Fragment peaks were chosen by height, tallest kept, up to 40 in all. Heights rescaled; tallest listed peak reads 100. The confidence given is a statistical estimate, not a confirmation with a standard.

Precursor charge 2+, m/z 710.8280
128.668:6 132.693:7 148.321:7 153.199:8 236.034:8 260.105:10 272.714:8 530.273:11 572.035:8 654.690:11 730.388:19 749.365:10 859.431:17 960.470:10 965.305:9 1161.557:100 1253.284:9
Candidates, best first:
#1 VC(+57.02)SNTETVNGPSR - probable
Mods: carbamidomethylation on C2
Elemental formula: C55H93N19O23S
Theoretical neutral mass: 1419.6412 Da
Mass error: +0.1 ppm
Explained intensity: 64%
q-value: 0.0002
Taxon: Trichoplusia ni
Precursor neutral mass: 1419.641 Da
Marked peaks:
1161.557,y11
730.388,y7
859.431,y8
530.273,y5
260.105,b2
960.470,y9

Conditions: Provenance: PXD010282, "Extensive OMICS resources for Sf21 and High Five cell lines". Species listed for the study: Spodoptera frugiperda and Trichoplusia ni. The sample: strain: High Five; material: cells; extract: tryptic peptides, high pH reversed-phase prefractionated; method: MaxQuant Andromeda peak list, HCD FTMS. The protease here was trypsin. The software merged each recognised isotope cluster into one peak at charge 1.